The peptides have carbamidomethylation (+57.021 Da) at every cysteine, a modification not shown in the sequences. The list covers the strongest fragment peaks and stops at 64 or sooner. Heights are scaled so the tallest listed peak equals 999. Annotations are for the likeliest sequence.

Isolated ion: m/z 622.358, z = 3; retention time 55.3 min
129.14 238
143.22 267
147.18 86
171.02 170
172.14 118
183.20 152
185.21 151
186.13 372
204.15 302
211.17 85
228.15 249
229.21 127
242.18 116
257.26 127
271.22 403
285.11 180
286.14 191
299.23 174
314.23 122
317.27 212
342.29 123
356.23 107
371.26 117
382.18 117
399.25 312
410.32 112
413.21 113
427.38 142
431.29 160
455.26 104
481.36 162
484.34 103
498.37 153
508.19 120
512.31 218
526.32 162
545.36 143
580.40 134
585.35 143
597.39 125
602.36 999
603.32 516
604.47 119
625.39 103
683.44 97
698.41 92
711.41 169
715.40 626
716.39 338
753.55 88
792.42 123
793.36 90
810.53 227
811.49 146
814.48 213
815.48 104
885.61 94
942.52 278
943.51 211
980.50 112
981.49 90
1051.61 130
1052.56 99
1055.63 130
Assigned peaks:
602.36 → y6+
715.40 → y7+
603.32 → y6+ iso1
186.13 → b3+
716.39 → y7+ iso1
399.25 → a6+
204.15 → y2+
942.52 → y10+
129.14 → b2+
810.53 → b11+ or y8-H2O+
317.27 → y3+
943.51 → y10+ iso1
711.41 → b10+
526.32 → b7+
431.29 → y4+
498.37 → a7+
545.36 → y5+
585.35 → y6-NH3+
427.38 → b6+
1055.63 → y11+
597.39 → b8+
980.50 → b13+
356.23 → b5+
683.44 → a10+
885.61 → y9+
698.41 → y7-NH3+
147.18 → y1+
Candidates:
  GAGIGAVAGGVIGGILGNNLGK (firm)
PTMs: none
Elemental formula: C81H141N25O25
Calculated mass: 1864.0530 Da
Intensity explained: 55%
Measured neutral mass: 1864.052 Da

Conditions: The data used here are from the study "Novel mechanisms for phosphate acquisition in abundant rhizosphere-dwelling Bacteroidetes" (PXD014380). In terms of species, the sample is from Flavobacterium sp. 316. The digestion used trypsin. The peptides were measured on Orbitrap Fusion ETD. Fragment masses are of low resolution, good to about 0.5 m/z.